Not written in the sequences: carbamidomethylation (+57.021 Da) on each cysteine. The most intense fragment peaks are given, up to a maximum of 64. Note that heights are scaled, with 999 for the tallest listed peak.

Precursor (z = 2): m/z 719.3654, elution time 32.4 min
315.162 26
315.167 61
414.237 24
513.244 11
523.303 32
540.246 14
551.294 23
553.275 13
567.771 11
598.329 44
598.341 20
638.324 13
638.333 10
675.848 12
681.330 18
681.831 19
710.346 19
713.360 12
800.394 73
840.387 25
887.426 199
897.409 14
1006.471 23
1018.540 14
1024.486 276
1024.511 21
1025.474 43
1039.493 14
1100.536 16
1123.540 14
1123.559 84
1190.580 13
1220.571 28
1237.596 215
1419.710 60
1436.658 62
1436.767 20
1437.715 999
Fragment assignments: [(1437.715, "precursor"), (1024.486, "y8"), (1237.596, "y10"), (887.426, "y7"), (1123.559, "y9"), (800.394, "y6"), (315.167, "b3"), (598.329, "y4"), (1220.571, "y10-NH3"), (840.387, "b8"), (414.237, "b4"), (1006.471, "y8-H2O"), (551.294, "b5"), (710.346, "precursor-H2O++"), (1100.536, "b10"), (553.275, "y9-H2O++"), (638.324, "b6"), (675.848, "y11++"), (713.360, "y5")]
Candidates:
1) SINVHSSDIFYR: secure, 99%
Modifications: none; Chemical formula: C64H96N18O20; Backbone bonds with an ion: 9 of 11; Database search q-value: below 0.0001; Taxon: Chryseobacterium nematophagum

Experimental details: Sample organism: Chryseobacterium nematophagum. Peptides were produced with trypsin as the protease. Measurements were performed with timsTOF HT as the instrument.